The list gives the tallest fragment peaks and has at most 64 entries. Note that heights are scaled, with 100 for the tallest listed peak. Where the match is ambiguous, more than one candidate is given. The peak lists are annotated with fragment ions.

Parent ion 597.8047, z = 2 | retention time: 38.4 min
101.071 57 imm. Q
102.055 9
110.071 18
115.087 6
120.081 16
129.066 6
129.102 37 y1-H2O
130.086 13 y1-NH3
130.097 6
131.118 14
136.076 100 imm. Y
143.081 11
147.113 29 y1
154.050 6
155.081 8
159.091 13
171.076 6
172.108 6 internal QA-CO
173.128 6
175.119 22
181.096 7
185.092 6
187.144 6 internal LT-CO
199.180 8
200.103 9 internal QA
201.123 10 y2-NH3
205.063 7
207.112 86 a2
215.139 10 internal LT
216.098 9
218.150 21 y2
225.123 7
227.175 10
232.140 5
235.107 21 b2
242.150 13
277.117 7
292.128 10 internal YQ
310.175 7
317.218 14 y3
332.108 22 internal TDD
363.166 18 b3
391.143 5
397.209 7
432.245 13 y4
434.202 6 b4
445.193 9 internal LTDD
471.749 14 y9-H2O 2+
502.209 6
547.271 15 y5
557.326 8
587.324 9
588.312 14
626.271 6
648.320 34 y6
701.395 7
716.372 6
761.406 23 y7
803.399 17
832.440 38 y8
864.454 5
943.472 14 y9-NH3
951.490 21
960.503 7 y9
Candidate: AYQALTDDVAK 99%
Mods: none | Monoisotopic mass: 1193.5928 Da | Error: +1.7 ppm | Explained intensity: 65% | Backbone bonds with an ion: 9 of 10 | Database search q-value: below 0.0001 | Measured neutral mass: 1193.595 Da

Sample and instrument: The sample under study is from Drosophila melanogaster. Protease for the digest: trypsin. The measurements used Q Exactive as the mass spectrometer and HCD for fragmentation.